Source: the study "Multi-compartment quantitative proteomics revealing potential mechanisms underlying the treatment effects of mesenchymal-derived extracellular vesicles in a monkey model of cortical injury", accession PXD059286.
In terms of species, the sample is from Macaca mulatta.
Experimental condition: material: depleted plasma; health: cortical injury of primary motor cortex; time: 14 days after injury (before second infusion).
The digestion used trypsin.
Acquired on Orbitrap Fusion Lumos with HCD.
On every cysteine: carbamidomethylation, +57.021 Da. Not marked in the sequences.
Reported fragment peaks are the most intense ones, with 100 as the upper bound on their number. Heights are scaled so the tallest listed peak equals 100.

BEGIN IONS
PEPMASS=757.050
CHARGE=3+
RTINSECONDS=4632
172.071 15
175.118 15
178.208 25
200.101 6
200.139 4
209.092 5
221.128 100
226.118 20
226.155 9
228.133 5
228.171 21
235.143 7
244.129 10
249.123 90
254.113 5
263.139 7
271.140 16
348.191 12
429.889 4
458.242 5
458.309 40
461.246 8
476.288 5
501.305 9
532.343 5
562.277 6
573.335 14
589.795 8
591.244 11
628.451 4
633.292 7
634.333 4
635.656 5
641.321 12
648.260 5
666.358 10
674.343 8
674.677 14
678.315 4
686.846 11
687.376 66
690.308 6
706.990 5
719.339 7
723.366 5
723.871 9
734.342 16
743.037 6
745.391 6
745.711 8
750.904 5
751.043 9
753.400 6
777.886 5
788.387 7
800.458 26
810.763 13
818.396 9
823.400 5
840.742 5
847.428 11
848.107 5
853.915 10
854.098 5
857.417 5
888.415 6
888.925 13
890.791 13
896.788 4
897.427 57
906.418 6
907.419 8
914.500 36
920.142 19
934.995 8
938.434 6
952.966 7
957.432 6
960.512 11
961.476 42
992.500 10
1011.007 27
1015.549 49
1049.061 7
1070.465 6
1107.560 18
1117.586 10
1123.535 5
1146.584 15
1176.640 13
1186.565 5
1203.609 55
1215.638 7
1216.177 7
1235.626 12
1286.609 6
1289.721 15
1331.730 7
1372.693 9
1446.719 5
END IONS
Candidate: TFVKSMEDKGMTNINDGLLR
Estimated confidence: 99%
Mods: none | Chemical formula: C96H161N27O32S2 | Calculated mass: 2268.1242 Da | Matched intensity: 61% | Bonds covered: 17 of 19
Peak identities:
a2	221.128
b2	249.123
y6	687.376
y16++	897.427
y11	1203.609
y9	1015.549
y17++	961.476
y4	458.309
y8	914.500
y18++	1011.007
y7	800.458
internal VK	228.171
y1	175.118
y10	1146.584
y5	573.335
y18+++ 13C	674.677
y16-NH3++	888.925
b3	348.191
y17+++	641.321
y12++	666.358
internal DK	244.129
y15++	853.915
p-H2O+++	751.043
y13++	723.871
y18+++	674.343
y14++	788.387
y17-NH3++	952.966
b16++	906.418
b8	938.434
b10++	562.277
y16-H2O++	888.415
y19+++	723.366
b4	476.288
b10	1123.535
b7	823.400
internal NI	228.133
y13	1446.719
internal NI-CO	200.139
b12++	678.315